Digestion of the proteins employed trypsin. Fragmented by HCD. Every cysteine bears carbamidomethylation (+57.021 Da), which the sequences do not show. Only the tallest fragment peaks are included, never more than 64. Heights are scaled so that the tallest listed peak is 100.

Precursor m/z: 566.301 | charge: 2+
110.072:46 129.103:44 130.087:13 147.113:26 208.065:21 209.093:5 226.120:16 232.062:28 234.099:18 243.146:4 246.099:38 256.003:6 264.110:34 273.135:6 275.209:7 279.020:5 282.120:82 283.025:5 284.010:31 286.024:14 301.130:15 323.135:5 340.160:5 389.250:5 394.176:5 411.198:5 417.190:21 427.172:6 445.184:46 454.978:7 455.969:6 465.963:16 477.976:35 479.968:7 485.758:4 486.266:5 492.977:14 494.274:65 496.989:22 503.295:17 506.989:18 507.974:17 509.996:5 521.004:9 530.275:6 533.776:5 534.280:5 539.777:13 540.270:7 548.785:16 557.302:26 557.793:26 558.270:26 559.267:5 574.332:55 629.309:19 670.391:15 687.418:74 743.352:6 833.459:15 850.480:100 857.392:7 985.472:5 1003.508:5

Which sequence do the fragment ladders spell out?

For precursor m/z 566.301 and charge 2+: neutral mass 1130.587 Da.

y-ion series, C-terminus onward, starting at 19.018 (water plus a proton):
y1 147.113: +128.095 = K
y2 275.209: +128.096 = K
y3 389.250: +114.041 = N
y4 503.295: +114.045 = N
y5 574.332: +71.037 = A
y6 687.418: +113.086 = L/I
y7 850.480: +163.062 = Y
Step from the final y ion to the whole peptide (MH+): 281.11 = an unassigned stretch

The b-ion series, read from the N-terminus, with a start of 1.007 (one proton):
b ion 282.120: +281.113 = an unassigned stretch
b ion 445.184: +163.064 = Y
b ion 558.270: +113.086 = L/I
b ion 629.309: +71.039 = A
b ion 743.352: +114.043 = N
b ion 857.392: +114.040 = N
Subtracting water and the last b ion from MH+: 256.19 = possibly K + K

Combined: [281.113 Da]YLANNKK. These steps give only the mass of each gap. I and L are not distinguished.

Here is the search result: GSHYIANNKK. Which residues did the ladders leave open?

281.113 Da is GSH, whose residues add up to 281.112.
Whole peptide: calculated 1130.583 Da, measured 1130.587.

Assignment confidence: 0.99
Ions assigned: 110.072 = Imm-H; 129.103 = y1-18; 130.087 = y1-17; 147.113 = y1; 243.146 = internal-NK; 264.110 = b3-18; 273.135 = internal-HY-28; 275.209 = y2; 282.120 = b3; 301.130 = internal-HY; 389.250 = y3; 417.190 = a4; 427.172 = b4-18; 445.184 = b4; 485.758 = y8-17(2+); 486.266 = y4-17; 494.274 = y8(2+); 503.295 = y4; 530.275 = a5; 557.302 = parent-18(2+); 557.793 = parent-17(2+); 558.270 = b5; 574.332 = y5; 629.309 = b6; 670.391 = y6-17; 687.418 = y6; 743.352 = b7; 833.459 = y7-17; 850.480 = y7; 857.392 = b8